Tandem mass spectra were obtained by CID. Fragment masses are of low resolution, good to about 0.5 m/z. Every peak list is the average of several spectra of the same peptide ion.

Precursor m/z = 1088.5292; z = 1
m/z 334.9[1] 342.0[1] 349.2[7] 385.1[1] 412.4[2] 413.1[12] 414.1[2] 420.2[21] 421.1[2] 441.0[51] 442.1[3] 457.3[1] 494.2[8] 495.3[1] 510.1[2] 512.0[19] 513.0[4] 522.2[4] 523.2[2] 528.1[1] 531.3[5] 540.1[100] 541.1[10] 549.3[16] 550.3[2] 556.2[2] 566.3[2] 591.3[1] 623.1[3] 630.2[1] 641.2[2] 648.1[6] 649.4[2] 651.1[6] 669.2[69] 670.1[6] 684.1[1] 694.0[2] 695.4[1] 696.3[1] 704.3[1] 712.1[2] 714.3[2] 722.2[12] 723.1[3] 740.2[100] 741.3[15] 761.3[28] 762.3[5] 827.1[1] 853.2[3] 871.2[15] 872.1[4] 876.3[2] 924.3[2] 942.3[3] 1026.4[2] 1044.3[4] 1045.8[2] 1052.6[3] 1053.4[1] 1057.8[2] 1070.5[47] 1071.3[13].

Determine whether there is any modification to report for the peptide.
Yes, the peptide carries cyclisation to pyroglutamate on Q1.

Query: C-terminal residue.
Lysine, i.e. K.

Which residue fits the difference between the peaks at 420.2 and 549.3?
The distance between the peaks is 129.1, which fits the residue mass of glutamate (E), 129.0.

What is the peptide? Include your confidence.
Q(pyro)TDLVEAMAK
Probability correct: 99%

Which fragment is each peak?
420.2 (y4+) | 421.1 (y4+ M+1) | 441.0 (b4+) | 442.1 (b4+ M+1) | 512.0 (a5+) | 540.1 (b5+) | 541.1 (b5+ M+1) | 549.3 (y5+) | 550.3 (y5+ M+1) | 669.2 (b6+) | 670.1 (b6+ M+1) | 722.2 (b7-H2O+) | 723.1 (b7-H2O+ M+1) | 740.2 (b7+) | 741.3 (b7+ M+1) | 761.3 (y7+) | 762.3 (y7+ M+1) | 871.2 (b8+) | 872.1 (b8+ M+1) | 924.3 (b9-H2O+) | 1070.5 (parent-H2O+)

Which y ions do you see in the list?
y4, y5 and y7.